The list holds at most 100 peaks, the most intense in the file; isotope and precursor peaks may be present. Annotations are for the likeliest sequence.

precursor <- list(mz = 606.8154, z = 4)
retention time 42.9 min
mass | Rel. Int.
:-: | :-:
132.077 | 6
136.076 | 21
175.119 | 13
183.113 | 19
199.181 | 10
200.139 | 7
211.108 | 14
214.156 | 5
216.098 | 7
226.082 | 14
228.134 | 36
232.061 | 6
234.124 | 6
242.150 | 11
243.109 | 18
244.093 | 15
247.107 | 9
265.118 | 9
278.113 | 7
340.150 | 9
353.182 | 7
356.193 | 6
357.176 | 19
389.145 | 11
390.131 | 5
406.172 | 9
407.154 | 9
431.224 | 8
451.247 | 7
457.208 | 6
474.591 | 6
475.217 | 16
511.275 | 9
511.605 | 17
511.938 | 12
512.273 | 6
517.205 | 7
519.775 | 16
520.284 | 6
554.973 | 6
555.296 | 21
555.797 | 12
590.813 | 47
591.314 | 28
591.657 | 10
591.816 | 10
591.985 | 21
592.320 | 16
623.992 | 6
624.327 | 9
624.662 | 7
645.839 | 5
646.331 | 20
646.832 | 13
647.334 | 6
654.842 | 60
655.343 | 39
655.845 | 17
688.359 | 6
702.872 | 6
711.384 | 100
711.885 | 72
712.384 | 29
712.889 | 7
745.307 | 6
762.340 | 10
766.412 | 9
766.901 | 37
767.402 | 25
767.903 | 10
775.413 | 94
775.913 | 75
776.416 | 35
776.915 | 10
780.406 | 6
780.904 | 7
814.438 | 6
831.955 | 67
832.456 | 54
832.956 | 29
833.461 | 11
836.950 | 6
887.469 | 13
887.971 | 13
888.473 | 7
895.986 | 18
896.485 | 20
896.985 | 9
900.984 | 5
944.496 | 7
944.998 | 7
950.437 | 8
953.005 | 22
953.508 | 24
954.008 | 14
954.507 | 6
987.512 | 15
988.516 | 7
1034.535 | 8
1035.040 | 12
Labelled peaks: y1 +R (175.119), y7^2 (451.247), y8^2 +H (519.775), y9^2 +A (555.296), y10^2 +A (590.813), y11^2 +Q (654.842), y12^2 +L (711.384), y12^3 (474.591), y13^2 +Q (775.413), y14^2 +L (831.955), y14^3 (554.973), y15^2 +Q (895.986), y16^2 +N (953.005), y17^2 +Y (1034.535), b2 +LN (228.134), b3 +E (357.176), b6 +YNQ (762.340), y11-H2O^2 (645.839), y11-NH3^2 (646.331), y12-NH3^2 (702.872), y13-H2O^2 (766.412), y13-NH3^2 (766.901), y15-NH3^2 (887.469), y16-NH3^2 (944.496), b2-NH3 (211.108), b3-NH3 (340.150), a2 (200.139), int(QL-CO) (214.156), int(NE-CO) (216.098), int(NE-H2O) (226.082), int(QL) (242.150), int(NQ) (243.109), int(NE) (244.093), int(YN) (278.113), int(NQL) (356.193), int(NEY-H2O) (389.145), int(YNQ) (406.172), int(NEY) (407.154), immonium Y (136.076), y9^2 M+1 (555.797), y10^2 M+1 (591.314), y10^2 M+2 (591.816), y11-NH3^2 M+1 (646.832), y11-NH3^2 M+2 (647.334), y11^2 M+1 (655.343), y11^2 M+2 (655.845), y12^2 M+1 (711.885), y12^2 M+2 (712.384), y12^2 M+3 (712.889), y13-NH3^2 M+1 (767.402), y13-NH3^2 M+2 (767.903), y13^2 M+1 (775.913), y13^2 M+2 (776.416), y13^2 M+3 (776.915), y14^2 M+1 (832.456), y14^2 M+2 (832.956), y14^2 M+3 (833.461), y15-NH3^2 M+1 (887.971), y15-NH3^2 M+2 (888.473), y15^2 M+1 (896.485), y15^2 M+2 (896.985), y16-NH3^2 M+1 (944.998), y16^2 M+1 (953.508), y16^2 M+2 (954.008), y16^2 M+3 (954.507), y17^2 M+1 (1035.040)
Possible peptides:
* LNEYNQLQLQAAHAQEQ[Deamidated]IRR, probability 50%
* LNEYNQLQLQAAHAQ[Deamidated]EQIRR, probability 45%
The site of the modification is ambiguous.
Organism: Homo sapiens

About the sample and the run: The analysed material came from Homo sapiens. Enzyme: trypsin. Method used for fragmentation: HCD.